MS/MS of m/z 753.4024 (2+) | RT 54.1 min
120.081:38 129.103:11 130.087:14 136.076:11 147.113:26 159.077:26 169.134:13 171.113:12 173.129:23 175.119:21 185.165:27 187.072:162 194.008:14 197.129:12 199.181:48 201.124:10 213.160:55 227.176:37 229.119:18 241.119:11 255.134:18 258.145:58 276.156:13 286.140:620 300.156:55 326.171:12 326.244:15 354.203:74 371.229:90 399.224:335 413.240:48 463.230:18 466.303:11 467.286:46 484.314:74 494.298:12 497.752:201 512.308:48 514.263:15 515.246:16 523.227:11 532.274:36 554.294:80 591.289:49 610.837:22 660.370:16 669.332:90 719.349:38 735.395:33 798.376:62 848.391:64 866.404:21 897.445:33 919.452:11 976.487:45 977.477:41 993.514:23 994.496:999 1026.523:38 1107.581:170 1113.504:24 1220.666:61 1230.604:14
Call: GEVLLPVEHQQQ[Deamidated]K (confidence 0.95)
Modified residues: deamidation on Q12
Chemical formula: C66H108N18O22
Theoretical neutral mass: 1504.7886 Da
Precursor mass error: +1.1 ppm
Intensity explained: 86%
Backbone bonds with an ion: 10 of 12
Measured neutral mass: 1504.790 Da
Fragment assignments: 147.113 = y1, 276.156 = y2, 532.274 = y4, 669.332 = y5, 798.376 = y6, 897.445 = y7, 994.496 = y8, 497.752 = y8++, 1107.581 = y9, 554.294 = y9++, 1220.666 = y10, 610.837 = y10++, 660.370 = y11++, 187.072 = b2, 286.140 = b3, 399.224 = b4, 512.308 = b5, 129.103 = y1-H2O, 130.087 = y1-NH3, 514.263 = y4-H2O, 515.246 = y4-NH3, 976.487 = y8-H2O, 977.477 = y8-NH3, 494.298 = b5-H2O, 159.077 = a2, 258.145 = a3, 371.229 = a4, 484.314 = a5, 169.134 = internal-PV-CO, 185.165 = internal-VL-CO, 197.129 = internal-PV, 199.181 = internal-LL-CO, 201.124 = internal-EV-CO, 213.160 = internal-VL, 227.176 = internal-LL, 229.119 = internal-EV, 326.171 = internal-PVE, 326.244 = internal-VLL, 463.230 = internal-PVEH, 523.227 = internal-EHQQ, 591.289 = internal-PVEHQ, 719.349 = internal-PVEHQQ

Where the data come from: The analysed material came from Homo sapiens. Recorded for this sample: material: saliva; clinical group: healthy; fraction: 1. The protease used was trypsin. Acquired with HCD fragmentation.